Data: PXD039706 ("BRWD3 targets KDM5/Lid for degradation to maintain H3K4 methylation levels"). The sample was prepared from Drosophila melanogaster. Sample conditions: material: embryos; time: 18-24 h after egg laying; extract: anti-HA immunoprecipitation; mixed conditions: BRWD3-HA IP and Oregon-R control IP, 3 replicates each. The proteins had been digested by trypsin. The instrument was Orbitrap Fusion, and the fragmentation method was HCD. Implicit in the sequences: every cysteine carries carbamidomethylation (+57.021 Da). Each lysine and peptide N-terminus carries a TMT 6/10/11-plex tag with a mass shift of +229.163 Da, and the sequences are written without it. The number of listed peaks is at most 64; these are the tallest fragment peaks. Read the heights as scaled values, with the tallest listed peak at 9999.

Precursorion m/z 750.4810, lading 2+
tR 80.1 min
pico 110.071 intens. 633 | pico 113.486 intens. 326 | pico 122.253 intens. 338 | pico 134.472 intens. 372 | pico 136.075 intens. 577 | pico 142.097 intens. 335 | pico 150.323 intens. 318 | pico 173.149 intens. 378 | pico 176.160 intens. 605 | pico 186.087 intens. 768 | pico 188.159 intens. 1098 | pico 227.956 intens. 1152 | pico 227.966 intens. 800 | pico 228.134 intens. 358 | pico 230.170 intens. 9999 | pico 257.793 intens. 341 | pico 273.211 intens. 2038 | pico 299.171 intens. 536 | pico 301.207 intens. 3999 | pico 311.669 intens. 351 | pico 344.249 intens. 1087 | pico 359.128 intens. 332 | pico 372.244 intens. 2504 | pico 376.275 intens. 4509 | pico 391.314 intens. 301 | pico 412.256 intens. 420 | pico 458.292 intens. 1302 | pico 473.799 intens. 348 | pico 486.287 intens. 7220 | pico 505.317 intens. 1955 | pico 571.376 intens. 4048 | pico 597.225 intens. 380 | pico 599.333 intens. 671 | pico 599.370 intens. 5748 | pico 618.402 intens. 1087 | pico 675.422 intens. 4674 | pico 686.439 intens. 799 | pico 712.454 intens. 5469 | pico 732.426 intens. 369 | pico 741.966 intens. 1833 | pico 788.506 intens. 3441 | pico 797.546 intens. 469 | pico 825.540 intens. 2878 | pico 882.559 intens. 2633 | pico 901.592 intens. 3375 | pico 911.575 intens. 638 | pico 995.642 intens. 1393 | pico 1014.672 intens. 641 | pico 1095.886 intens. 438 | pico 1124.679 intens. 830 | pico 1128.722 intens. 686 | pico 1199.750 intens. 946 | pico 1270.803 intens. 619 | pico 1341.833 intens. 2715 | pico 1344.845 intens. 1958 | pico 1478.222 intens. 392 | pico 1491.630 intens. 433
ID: AANILLGLEK - near certain
Calculated mass: 1498.9489 Da; Precursor error: -0.9 ppm; Cleavages seen: 9 of 9; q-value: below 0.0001; Taxon: Drosophila melanogaster; Observed mass: 1498.947 Da; Order not fixed by the main ion series: none
Assignments: tag ion 230.170, b3 486.287, b4 599.370, b5 712.454, y4 675.422, y1 376.275, a4 571.376, b1 301.207, y5 788.506, y6 901.592, b6 825.540, b7 882.559, b2 372.244, a1 273.211, y2 505.317, prec-NH3++ 741.966, b8 995.642, a3 458.292, a2 344.249, y3 618.402, y9 1199.750, b9 1124.679, internal AN 186.087, y8 1128.722, y7 1014.672, internal ANI 299.171, a6 797.546, internal ANIL 412.256, internal NI 228.134